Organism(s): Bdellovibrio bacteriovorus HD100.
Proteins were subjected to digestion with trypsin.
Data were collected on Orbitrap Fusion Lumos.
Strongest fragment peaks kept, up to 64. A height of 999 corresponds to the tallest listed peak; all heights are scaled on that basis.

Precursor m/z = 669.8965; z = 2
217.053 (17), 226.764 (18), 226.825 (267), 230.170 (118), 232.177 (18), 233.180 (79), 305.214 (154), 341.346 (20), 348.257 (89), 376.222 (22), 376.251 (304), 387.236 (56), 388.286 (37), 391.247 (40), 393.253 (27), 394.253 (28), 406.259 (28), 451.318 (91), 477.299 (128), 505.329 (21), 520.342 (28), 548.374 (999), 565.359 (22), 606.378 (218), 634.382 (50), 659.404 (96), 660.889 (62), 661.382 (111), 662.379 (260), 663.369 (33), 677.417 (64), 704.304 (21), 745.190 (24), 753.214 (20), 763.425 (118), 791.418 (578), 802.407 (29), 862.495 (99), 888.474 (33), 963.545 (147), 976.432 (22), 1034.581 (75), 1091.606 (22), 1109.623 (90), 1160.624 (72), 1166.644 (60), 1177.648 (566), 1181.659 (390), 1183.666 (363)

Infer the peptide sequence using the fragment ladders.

At charge 2+, a precursor m/z of 669.8965 gives a neutral mass of 1337.778 Da.

Start at 19.018 (water plus a proton) and follow the y series from the C-terminus:
y1 451.318: +432.300 = K(+304.21)
y2 548.374: +97.056 = P
y3 677.417: +129.043 = E
y5 862.495: +185.078 = a gap that could be A + N, or G + Q
y6 963.545: +101.050 = T
The gap from the last y ion to the whole peptide (MH+) is 375.24, which corresponds to A with the terminal +304.21

The b-ion series, read from the N-terminus, with a start of 1.007 (one proton):
b1 376.251: +375.244 = A with the terminal +304.21
b2 477.299: +101.048 = T
b4 662.379: +185.080 = a gap that could be A + N, or G + Q
b5 791.418: +129.039 = E
b6 888.474: +97.056 = P
Delta mass, final b ion to full peptide (MH+ minus water): 432.30 = K(+304.21)

That gives [TMTpro]-AT<gap 185.080>EPK[TMTpro]; these steps do not settle the rest.

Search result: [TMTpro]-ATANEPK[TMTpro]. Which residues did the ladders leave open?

- AN: calculated 185.080, observed 185.080
The peptide's calculated mass is 1337.780 Da.

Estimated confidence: highly likely
Annotated peaks:
- 451.318: y(1)
- 548.374: y(2)
- 677.417: y(3)
- 862.495: y(5)
- 963.545: y(6)
- 376.251: b(1)
- 477.299: b(2)
- 662.379: b(4)
- 791.418: b(5)
- 888.474: b(6)
- 659.404: y(3)-H2O
- 348.257: a(1)
- 520.342: a(3)
- 634.382: a(4)
- 763.425: a(5)
- 660.889: precursor-H2O^2
- 661.382: precursor-NH3^2
- 305.214: whole tag